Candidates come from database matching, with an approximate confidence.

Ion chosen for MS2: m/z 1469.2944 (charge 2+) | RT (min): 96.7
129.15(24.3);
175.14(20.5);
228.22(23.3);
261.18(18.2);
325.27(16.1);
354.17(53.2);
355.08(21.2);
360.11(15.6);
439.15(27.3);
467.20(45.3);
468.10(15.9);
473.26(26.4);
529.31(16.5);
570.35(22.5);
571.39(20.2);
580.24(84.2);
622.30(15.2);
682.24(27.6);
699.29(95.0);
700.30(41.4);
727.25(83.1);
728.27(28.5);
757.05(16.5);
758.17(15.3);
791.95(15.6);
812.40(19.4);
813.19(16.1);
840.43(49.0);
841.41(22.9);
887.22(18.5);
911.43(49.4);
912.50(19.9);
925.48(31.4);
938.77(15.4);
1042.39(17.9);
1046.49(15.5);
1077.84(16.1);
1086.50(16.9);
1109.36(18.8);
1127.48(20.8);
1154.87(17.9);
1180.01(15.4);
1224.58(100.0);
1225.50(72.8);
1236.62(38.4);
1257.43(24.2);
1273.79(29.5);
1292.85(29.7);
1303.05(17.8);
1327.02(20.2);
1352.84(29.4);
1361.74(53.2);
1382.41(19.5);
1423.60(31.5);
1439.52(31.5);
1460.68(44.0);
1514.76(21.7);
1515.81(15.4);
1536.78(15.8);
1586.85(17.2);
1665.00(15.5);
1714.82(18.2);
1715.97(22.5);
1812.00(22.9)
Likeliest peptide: TDHILFIASGAFQIAKPSDLIPELQGR [very strong, 99%]
Chemical formula: C134H213N35O39
Calculated monoisotopic mass: 2936.5760 Da
Bonds covered: 20 of 26
Order not shown by the fragments: T1-D2, S9-A11, S18-D19, P22-E23, Q25-G26
Interpreted peaks: y1+ 175.14, b3+ 354.17, y3+ 360.11, a4+ 439.15, b4+ 467.20, b4+ M+1 468.10, y4+ 473.26, b5+ 580.24, y6-NH3+ 682.24, y6+ 699.29, y6+ M+1 700.30, b6+ 727.25, b6+ M+1 728.27, y7+ 812.40, b7+ 840.43, b7+ M+1 841.41, b8+ 911.43, b8+ M+1 912.50, y8+ 925.48, y10+ 1127.48, y11+ 1224.58, y11+ M+1 1225.50, y23++ 1236.62, b12+ 1273.79, y24++ 1292.85, y12+ 1352.84, y25++ 1361.74, b26++ 1382.41, y13+ 1423.60, parent-H2O++ 1460.68, b14+ 1514.76, b14+ M+1 1515.81, y14+ 1536.78, y15+ 1665.00, y16+ 1812.00

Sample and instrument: The protease used was trypsin. Acquisition: HCD on Orbitrap Fusion. Low-resolution MS/MS; allow 0.5 m/z on fragment masses.